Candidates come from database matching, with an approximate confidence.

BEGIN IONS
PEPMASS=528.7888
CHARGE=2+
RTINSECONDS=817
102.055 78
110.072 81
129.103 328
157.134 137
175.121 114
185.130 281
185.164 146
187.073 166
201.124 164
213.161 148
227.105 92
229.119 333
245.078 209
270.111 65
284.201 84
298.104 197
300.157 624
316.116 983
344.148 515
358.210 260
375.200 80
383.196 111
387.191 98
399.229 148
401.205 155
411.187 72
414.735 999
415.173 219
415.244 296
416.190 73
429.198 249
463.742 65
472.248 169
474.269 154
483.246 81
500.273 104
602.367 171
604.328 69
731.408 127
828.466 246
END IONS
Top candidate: LDPEKVAER
Estimated confidence: confident, 99%
Other possibilities: none
Mods: none | Elemental formula: C45H77N13O16 | Theoretical neutral mass: 1055.5611 Da | Matched intensity: 38% | Backbone bonds with an ion: 7 of 8 | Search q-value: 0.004 | From protein: glutamate synthase (NADPH) (C3Y92_19825, A0A4P6HRP5) | Order not fixed by the main ion series: A7-E8
Peak annotations:
m/z 102.055: Imm-E
m/z 175.121: y1
m/z 201.124: a2
m/z 229.119: b2
m/z 300.157: int VAE
m/z 375.200: y3
m/z 414.735: y7(2+)
m/z 472.248: y8(2+)
m/z 474.269: y4
m/z 602.367: y5
m/z 731.408: y6
m/z 828.466: y7

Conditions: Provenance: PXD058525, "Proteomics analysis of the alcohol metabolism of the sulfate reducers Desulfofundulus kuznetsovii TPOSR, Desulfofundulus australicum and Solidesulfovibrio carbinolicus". Enzyme used for proteolysis: trypsin. Acquisition: HCD on Orbitrap Exploris 480.